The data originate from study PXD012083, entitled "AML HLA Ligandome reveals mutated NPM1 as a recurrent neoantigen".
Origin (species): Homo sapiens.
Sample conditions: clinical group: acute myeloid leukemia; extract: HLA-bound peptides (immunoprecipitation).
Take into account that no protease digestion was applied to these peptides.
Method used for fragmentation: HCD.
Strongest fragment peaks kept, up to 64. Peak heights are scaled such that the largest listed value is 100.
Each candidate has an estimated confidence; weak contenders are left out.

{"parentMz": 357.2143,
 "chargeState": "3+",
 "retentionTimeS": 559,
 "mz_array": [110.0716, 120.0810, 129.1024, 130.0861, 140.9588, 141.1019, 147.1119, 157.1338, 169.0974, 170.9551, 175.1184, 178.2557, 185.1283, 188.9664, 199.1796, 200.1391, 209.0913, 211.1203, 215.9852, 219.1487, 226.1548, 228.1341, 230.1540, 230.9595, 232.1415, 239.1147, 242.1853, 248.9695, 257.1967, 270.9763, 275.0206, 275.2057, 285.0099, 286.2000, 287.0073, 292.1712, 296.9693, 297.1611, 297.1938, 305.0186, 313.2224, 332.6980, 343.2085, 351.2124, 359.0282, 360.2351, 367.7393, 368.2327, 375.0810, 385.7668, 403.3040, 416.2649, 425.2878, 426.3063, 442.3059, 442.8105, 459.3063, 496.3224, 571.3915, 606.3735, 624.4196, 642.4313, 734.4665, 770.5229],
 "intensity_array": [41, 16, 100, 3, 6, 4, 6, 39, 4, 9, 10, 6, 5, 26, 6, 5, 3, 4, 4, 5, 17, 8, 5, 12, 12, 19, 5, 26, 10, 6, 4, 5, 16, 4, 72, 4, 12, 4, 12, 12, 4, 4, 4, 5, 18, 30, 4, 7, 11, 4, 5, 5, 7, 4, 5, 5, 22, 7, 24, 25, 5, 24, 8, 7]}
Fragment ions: 175.1184: y1 | 232.1415: y2 | 360.2351: y3 | 459.3063: y4 | 230.1540: y4++ | 606.3735: y5 | 734.4665: y6 | 367.7393: y6++ | 416.2649: y7++ | 239.1147: b2 | 343.2085: y3-NH3 | 297.1611: b5-H2O++ | 211.1203: a2 | 351.2124: parent-H2O+++ | 110.0716: immonium H | 120.0810: immonium F
Call: HTPKFVKGR
Probability correct: 99%
Monoisotopic mass: 1068.6192 Da
Mass error: +1.7 ppm
Intensity explained: 26%
Backbone bonds with an ion: 7 of 8
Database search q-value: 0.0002
Precursor neutral mass: 1068.621 Da